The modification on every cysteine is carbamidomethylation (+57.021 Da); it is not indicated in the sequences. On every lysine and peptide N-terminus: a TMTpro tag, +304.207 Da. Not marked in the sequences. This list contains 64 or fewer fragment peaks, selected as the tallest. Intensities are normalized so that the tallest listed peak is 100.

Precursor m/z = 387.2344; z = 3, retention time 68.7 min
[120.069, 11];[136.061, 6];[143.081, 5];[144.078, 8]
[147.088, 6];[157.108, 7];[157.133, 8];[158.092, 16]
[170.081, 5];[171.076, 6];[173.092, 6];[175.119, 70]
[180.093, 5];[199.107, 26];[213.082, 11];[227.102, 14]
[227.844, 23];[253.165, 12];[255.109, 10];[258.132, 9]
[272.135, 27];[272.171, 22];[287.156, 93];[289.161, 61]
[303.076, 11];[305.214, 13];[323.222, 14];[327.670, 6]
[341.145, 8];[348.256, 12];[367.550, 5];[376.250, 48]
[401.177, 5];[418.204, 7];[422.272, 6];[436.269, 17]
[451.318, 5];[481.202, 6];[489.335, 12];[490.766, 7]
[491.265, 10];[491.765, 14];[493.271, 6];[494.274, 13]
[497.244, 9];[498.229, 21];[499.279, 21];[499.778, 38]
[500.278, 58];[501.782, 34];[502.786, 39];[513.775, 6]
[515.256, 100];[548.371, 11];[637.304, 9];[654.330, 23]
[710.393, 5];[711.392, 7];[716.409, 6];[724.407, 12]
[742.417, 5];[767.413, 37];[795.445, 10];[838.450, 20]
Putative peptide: AIRPENR, probability 0.99
Modifications: only the fixed ones; Chemical formula: C43[13C]7H87N15[15N]2O14; Calculated mass: 1158.6794 Da; Precursor mass error: +1.7 ppm; Cleavages seen: 6 of 6; Protein's organism: Homo sapiens
Annotated peaks: y_1-H2O (157.108), y_1-NH3 (158.092), y_1 (175.119), internal PE-CO (199.107), internal PE (227.102), y_4²⁺ (258.132), y_2-NH3 (272.135), y_2 (289.161), cleaved tag (305.214), b_3²⁺ (323.222), y_5-NH3²⁺ (327.670), internal PEN (341.145), a_1 (348.256), b_1 (376.250), y_3-NH3 (401.177), y_3 (418.204), b_5²⁺ (436.269), b_2 (489.335), y_4-H2O (497.244), y_4-NH3 (498.229), y_4 (515.256), y_5-NH3 (654.330), y_6-NH3 (767.413)

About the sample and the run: Organism: Homo sapiens. Conditions of this sample: method: TMTpro 18-plex, Orbitrap HCD MS2. Digestion enzyme: trypsin. Peptides were fragmented with HCD.